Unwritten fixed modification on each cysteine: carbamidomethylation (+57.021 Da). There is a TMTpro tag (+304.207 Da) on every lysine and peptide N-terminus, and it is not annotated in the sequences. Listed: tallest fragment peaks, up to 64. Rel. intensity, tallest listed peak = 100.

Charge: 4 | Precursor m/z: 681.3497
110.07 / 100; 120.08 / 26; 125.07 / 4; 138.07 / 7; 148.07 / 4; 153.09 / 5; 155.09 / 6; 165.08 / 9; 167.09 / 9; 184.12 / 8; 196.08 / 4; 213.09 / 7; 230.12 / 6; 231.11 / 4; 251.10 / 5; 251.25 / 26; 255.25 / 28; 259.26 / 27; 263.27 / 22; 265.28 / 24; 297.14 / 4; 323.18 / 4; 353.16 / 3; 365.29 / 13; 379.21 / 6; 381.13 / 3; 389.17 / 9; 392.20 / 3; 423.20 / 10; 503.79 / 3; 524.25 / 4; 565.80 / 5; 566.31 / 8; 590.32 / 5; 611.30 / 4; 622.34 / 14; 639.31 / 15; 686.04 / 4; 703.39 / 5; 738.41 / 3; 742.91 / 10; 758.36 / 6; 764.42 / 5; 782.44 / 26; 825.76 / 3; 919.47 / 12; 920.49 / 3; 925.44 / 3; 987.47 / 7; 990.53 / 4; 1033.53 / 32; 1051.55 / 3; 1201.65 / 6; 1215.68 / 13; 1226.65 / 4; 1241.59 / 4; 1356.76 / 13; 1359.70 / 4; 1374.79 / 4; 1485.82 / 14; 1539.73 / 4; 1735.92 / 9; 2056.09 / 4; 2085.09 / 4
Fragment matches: y_2 +PN at 230.12, y_6 at 639.31, y_9 +PNH at 987.47, b_4 at 782.44, b_6 +HN at 1033.53, b_7++ +P at 565.80, b_8++ +L at 622.34, b_9 +L at 1356.76, b_10++ +Q at 742.91, b_12 +HN at 1735.92, y_5-H2O at 524.25, y_7-H2O at 758.36, b_4-H2O at 764.42, b_8-NH3 at 1226.65, internal THN at 353.16, internal LQH at 379.21, internal PLLQHN at 703.39, H immonium at 110.07, F immonium at 120.08
Plausible peptides: {"QTFTHNPLLQHNPNHPPNTPN": "90%"}
Mods: only the fixed ones
Calculated monoisotopic mass: 2721.3696 Da
Precursor error: +0.0 ppm
Intensity explained: 45%
Cleavages seen: 9 of 20
Taxon: Cricetulus griseus
Precursor neutral mass: 2721.370 Da
Termini: one end was not made by the enzyme
Order not fixed by the main ion series: Q1-T4, H5-N6, H11-N12, P13-H15, P16-T19, P20-N21

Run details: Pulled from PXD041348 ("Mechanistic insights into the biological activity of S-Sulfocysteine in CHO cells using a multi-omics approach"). Derived from Cricetulus griseus. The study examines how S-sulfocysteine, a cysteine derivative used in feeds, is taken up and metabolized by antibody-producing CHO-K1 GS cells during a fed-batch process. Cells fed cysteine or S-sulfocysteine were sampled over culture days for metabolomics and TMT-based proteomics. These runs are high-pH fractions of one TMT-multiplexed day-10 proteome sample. The sample: run type: fraction series; strain: CHO-K1 GS; material: cells; extract: tryptic peptides, high pH reversed-phase fraction; fraction: fraction 3. The proteins underwent trypsin digestion. The experiment used timsTOF Pro as its mass spectrometer.